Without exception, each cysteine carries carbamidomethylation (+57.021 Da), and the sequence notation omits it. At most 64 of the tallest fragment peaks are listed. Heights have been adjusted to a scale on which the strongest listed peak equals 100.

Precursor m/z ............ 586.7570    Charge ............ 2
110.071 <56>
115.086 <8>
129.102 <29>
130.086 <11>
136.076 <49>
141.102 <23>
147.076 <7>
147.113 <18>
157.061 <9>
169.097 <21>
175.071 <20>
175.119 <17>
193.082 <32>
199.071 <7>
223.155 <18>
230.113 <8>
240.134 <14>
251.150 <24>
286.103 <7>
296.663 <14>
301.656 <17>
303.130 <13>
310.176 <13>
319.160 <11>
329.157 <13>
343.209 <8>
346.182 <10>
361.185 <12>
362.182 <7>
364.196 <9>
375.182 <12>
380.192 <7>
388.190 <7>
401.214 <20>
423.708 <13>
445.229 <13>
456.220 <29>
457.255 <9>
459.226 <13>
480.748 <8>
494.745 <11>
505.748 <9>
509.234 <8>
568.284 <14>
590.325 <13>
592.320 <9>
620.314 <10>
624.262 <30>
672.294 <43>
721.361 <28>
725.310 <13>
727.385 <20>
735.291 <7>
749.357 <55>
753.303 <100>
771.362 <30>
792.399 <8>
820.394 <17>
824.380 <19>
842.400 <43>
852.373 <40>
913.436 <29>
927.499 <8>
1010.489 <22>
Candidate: HIEEDEVQSS, probability 0.99
Modifications: none
Formula: C47H73N13O22
Monoisotopic mass: 1171.4993 Da
Intensity explained: 32%
Observed mass: 1171.499 Da
Cleavage: one end was not made by the enzyme
Order taken from the database: H1-I2
Ions assigned:
110.071,H immonium
175.071,y2-H2O
193.082,y2
223.155,a2
251.150,b2
303.130,y3-H2O
362.182,b3-H2O
380.192,b3
509.234,b4
624.262,b5
725.310,a6
735.291,b6-H2O
753.303,b6
824.380,a7
852.373,b7

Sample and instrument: The sample analysed here came from Bos taurus. Sample conditions: material: rod outer segment membranes. Protease: trypsin. Instrument = Orbitrap Exploris 480; fragmentation = HCD.